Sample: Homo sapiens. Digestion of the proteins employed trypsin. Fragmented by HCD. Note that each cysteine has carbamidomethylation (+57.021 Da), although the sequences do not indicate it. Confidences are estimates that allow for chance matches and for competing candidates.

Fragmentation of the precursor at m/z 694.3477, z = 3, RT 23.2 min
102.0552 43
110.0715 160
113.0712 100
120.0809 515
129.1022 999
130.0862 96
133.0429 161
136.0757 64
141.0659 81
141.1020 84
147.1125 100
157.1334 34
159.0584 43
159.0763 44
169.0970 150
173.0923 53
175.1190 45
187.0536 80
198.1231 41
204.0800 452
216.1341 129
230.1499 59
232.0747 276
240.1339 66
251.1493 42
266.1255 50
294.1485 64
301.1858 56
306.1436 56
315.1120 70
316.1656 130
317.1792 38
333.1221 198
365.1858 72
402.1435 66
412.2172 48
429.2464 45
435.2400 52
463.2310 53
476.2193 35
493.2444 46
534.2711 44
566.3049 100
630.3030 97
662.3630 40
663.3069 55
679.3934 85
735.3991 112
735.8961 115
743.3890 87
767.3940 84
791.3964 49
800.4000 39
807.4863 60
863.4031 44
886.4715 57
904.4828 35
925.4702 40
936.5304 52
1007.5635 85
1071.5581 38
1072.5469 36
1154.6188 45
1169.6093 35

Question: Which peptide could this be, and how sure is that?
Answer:
- CATSKPAFFAEKLHQAM[Oxidation]K, very strong, 99%

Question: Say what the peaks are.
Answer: y1 +K 147.1125, y2 +M[Oxidation] 294.1485, y3 +A 365.1858, y4 +Q 493.2444, y5 +H 630.3030, y6 +L 743.3890, y9 +AEK 1071.5581, y13(2+) 767.3940, y16(2+) +TSK 925.4702, b2 +CA 232.0747, b3 +T 333.1221, b8 863.4031, y1-18 129.1022, y1-17 130.0862, y2-64 230.1499, y3-64 301.1858, y4-64 429.2464, y4-17 476.2193, y5-64 566.3049, y7-64 807.4863, y8-64 936.5304, y9-64 1007.5635, y13-64(2+) 735.3991, b3-18 315.1120, b4-18 402.1435, a1 133.0429, a2 204.0800, int PA-28 141.1020, int PA 169.0970, int AT 173.0923, int SK-18 198.1231, int SK 216.1341, int LH 251.1493, int HQ 266.1255, int PAF 316.1656, int TSK 317.1792, int PAFF 463.2310, int PAFFA 534.2711, E immonium 102.0552, H immonium 110.0715, F immonium 120.0809, y13-64(2+) 13C 735.8961

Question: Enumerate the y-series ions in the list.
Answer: y1, y2, y3, y4, y5, y6, y9, y13 and y16.

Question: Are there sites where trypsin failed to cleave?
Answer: n = 1; after K12.